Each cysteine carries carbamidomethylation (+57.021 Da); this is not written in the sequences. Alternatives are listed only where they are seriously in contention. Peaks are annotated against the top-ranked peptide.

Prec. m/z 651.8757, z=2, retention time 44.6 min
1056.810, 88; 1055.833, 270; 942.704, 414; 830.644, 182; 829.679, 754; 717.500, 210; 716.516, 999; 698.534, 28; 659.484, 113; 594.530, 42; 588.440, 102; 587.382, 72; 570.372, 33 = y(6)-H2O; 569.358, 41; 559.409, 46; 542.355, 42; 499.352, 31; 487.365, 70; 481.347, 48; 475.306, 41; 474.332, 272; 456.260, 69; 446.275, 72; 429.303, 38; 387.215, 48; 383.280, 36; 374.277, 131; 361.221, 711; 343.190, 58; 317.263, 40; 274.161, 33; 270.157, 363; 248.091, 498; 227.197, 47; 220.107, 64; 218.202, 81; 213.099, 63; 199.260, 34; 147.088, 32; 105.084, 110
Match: SCLLLGATIGVAK (confidence 0.60)
Precursor neutral mass: 1301.737 Da

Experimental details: Sample details: run type: standard. The data were collected using HCD fragmentation. The sample consists of synthetic peptides.